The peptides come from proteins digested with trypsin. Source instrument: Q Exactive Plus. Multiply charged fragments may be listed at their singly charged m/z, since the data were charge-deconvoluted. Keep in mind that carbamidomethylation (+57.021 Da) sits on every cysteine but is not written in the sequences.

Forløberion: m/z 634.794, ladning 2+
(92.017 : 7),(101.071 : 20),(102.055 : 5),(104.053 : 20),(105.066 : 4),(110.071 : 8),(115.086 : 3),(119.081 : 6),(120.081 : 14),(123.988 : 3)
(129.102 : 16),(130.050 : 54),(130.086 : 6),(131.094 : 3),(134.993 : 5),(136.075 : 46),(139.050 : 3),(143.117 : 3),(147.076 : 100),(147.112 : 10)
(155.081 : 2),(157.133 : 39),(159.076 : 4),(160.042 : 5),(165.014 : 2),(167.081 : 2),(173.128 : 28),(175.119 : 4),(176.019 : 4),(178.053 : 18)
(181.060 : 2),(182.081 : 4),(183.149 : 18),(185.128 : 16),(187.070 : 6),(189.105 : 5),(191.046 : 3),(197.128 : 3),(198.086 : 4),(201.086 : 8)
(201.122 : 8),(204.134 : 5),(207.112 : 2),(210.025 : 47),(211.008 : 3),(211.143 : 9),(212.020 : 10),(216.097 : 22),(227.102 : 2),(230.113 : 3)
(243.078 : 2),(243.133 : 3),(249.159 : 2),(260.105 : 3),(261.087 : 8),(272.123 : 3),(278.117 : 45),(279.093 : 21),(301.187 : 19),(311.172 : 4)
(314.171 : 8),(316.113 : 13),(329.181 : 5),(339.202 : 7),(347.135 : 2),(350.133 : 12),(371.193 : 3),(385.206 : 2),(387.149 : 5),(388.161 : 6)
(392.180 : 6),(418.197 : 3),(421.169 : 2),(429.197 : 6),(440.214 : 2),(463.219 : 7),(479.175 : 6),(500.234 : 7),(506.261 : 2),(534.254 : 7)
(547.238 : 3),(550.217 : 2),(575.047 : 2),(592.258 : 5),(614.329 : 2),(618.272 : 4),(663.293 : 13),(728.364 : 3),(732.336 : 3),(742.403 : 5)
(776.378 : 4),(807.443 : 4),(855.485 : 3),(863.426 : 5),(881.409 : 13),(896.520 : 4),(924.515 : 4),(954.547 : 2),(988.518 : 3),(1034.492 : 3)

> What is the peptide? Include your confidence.
ALYDAELSQMQ
Certainty: 99%

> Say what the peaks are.
- immonium Q, 101.071
- immonium E, 102.055
- immonium M, 104.053
- y1-NH3, 130.050
- immonium Y, 136.075
- y1, 147.076
- a2, 157.133
- b2, 185.128
- y2-H2O, 260.105
- y2-NH3, 261.087
- y2, 278.117
- int(LSQ-H2O), 311.172
- int(AEL), 314.171
- int(DAE), 316.113
- int(LSQ), 329.181
- int(SQM), 347.135
- int(YDA), 350.133
- y3-H2O, 388.161
- int(LYD), 392.180
- int(DAEL), 429.197
- b4, 463.219
- int(YDAE), 479.175
- a5, 506.261
- b5, 534.254
- b6, 663.293
- b7, 776.378
- b8, 863.426

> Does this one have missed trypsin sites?
None present.